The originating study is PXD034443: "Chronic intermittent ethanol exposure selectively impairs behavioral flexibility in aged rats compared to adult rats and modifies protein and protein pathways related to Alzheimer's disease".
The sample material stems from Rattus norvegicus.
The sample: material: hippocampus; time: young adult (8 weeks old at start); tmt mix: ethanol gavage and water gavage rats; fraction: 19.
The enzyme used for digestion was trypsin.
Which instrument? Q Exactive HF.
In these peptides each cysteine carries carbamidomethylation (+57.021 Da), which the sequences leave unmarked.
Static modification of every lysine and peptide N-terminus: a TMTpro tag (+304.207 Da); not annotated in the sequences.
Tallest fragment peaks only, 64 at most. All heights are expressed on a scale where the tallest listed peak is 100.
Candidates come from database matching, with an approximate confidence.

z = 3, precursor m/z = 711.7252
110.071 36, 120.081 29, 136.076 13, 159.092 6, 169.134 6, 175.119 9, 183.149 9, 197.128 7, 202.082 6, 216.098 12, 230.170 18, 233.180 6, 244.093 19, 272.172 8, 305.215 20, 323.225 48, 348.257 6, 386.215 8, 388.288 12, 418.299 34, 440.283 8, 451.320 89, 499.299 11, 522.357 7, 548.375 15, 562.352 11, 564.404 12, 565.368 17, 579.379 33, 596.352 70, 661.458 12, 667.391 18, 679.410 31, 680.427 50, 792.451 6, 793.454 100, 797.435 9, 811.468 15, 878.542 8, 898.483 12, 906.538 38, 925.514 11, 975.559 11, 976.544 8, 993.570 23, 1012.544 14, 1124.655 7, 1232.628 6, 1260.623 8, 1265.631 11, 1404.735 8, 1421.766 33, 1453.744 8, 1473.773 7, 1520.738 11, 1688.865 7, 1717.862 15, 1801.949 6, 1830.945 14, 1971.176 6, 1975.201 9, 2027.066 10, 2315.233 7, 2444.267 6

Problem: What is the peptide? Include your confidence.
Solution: IFNNLSQSNMTQK
P(correct): 99%
Not ruled out: none in contention

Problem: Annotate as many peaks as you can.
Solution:
ion	m/z
y1	451.320
y2	579.379
y3	680.427
y4	811.468
y5	925.514
y6	1012.544
b1	418.299
b2	565.368
b3	679.410
b4	793.454
b5	906.538
b6	993.570
b10	1453.744
y2-17	562.352
b6-18	975.559
b6-17	976.544
a5	878.542
internal-SN	202.082
internal-SQ	216.098
immonium F	120.081
intact tag	305.215

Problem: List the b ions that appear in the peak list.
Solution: b1, b2, b3, b4, b5, b6 and b10.

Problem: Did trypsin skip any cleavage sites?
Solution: No.

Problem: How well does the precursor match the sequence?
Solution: The calculated m/z equals 711.7254; accordingly, the error equals -0.4 ppm.